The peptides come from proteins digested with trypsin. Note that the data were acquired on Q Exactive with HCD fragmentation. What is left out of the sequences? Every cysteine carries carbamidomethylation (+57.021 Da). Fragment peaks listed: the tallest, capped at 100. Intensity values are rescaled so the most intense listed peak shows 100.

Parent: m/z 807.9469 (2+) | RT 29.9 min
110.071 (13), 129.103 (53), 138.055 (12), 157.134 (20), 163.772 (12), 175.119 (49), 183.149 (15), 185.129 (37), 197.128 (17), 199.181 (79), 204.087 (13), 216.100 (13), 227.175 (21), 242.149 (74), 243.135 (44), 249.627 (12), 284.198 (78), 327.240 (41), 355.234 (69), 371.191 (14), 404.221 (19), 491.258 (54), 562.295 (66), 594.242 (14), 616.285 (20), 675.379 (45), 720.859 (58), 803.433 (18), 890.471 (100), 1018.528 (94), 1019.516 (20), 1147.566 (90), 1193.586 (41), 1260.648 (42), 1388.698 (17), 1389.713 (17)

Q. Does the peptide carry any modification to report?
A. None to report.

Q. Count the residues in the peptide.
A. Number of residues: 16.

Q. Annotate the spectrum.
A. {"175.119": "y1", "404.221": "y4", "491.258": "y5", "562.295": "y6", "675.379": "y7", "803.433": "y8", "890.471": "y9", "1018.528": "y10", "1147.566": "y11", "1260.648": "y12", "1388.698": "y14", "227.175": "b2", "284.198": "b3", "355.234": "b4", "199.181": "a2", "327.240": "a4", "157.134": "int(AL-28)", "185.129": "int(AL)", "216.100": "int(QS)", "242.149": "int(QL)", "243.135": "int(LE)", "371.191": "int(LEQ)", "1389.713": "y14 isotope"}

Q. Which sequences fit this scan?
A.
  LLGALEQSQLASGATR, 99%

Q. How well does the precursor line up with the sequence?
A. Referenced to the computed m/z of 807.9441, the error is +3.4 ppm.

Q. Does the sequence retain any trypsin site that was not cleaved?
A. It has none.

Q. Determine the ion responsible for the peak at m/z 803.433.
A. The ion y8 accounts for m/z 803.433: the last 8 residues (QLASGATR), charge 1+.